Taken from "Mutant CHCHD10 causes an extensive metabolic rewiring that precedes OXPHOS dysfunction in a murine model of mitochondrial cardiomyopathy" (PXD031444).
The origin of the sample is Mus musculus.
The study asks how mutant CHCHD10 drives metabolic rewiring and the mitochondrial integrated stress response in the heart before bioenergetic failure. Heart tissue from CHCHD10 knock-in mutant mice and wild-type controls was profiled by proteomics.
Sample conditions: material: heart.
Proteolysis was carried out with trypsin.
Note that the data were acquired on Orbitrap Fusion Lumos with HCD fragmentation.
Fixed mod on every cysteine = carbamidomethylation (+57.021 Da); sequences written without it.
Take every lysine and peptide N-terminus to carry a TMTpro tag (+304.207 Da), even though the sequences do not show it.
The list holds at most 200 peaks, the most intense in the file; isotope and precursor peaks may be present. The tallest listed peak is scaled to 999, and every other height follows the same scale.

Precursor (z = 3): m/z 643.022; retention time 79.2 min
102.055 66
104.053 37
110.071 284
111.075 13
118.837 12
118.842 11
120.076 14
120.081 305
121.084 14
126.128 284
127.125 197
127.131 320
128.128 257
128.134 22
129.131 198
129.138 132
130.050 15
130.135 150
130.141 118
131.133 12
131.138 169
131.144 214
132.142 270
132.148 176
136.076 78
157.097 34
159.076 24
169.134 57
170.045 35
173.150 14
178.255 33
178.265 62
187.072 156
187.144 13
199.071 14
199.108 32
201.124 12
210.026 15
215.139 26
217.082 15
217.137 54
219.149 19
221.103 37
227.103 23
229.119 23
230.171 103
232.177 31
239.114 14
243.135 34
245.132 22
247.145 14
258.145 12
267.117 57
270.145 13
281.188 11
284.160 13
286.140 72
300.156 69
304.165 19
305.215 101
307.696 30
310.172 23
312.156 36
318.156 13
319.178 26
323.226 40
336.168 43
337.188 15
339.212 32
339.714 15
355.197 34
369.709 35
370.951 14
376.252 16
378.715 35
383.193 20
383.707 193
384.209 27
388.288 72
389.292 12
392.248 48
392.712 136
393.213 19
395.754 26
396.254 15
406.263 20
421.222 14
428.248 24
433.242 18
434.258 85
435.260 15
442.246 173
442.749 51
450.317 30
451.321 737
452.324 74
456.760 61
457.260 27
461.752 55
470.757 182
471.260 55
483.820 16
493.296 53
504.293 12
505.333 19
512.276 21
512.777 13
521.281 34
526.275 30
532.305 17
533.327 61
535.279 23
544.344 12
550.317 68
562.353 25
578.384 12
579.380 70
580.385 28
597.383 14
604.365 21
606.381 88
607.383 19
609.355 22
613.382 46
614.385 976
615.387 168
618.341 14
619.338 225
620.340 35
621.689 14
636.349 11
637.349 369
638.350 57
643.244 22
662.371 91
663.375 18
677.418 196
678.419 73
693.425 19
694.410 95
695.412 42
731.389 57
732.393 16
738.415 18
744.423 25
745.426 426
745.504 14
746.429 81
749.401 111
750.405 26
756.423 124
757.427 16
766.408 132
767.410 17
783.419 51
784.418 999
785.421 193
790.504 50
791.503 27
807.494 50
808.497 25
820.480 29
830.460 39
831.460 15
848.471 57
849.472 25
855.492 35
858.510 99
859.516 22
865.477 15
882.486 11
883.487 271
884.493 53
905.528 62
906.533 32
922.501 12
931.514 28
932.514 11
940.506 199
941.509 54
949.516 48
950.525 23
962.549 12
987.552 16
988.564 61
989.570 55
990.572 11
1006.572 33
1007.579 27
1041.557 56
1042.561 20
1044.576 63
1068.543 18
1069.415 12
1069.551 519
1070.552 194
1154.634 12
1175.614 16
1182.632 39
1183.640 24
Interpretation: STGSFVGELMYK (0.99)
Elemental formula: C75[13C]14H141N15[15N]4O25S
Bond coverage: 11 of 11
Protein match: Electrogenic aspartate/glutamate antiporter SLC25A13, mitochondrial (Slc25a13, Q9QXX4)
Protein's organism: Mus musculus
Precursor neutral mass: 1926.044 Da
Fragment matches: 102.055 imm(E) | 104.053 imm(M) | 120.081 imm(F) | 121.084 imm(F)+i | 126.128 tag reporter | 127.125 tag reporter | 127.131 tag reporter | 128.128 tag reporter | 128.134 tag reporter | 129.131 tag reporter | 129.138 tag reporter | 130.135 tag reporter | 130.141 tag reporter | 131.133 tag reporter | 131.138 tag reporter | 131.144 tag reporter | 132.142 tag reporter | 132.148 tag reporter | 136.076 imm(Y) | 157.097 VG internal | 159.076 TG internal | 187.072 GE internal | 215.139 EL-CO internal | 217.137 LM-CO internal | 219.149 FV-CO internal | 243.135 EL internal | 245.132 LM internal | 247.145 FV internal | 286.140 VGE internal | 300.156 GEL internal | 304.165 FVG internal | 305.215 whole tag | 307.696 y2^2 | 392.248 b1 | 451.321 y1 | 452.324 y1+i | 493.296 b2 | 532.305 b3-H2O | 550.317 b3 | 609.355 a4 | 614.385 y2 | 615.387 y2+i | 619.338 b4-H2O | 620.340 b4-H2O+i | 637.349 b4 | 638.350 b4+i | 745.426 y3 | 746.429 y3+i | 756.423 a5 | 757.427 a5+i | 766.408 b5-H2O | 767.410 b5-H2O+i | 784.418 b5 | 785.421 b5+i | 855.492 a6 | 858.510 y4 | 859.516 y4+i | 865.477 b6-H2O | 883.487 b6 | 884.493 b6+i | 922.501 b7-H2O | 940.506 b7 | 941.509 b7+i | 987.552 y5 | 1041.557 a8 | 1042.561 a8+i | 1044.576 y6 | 1069.551 b8 | 1070.552 b8+i | 1154.634 a9 | 1182.632 b9 | 1183.640 b9+i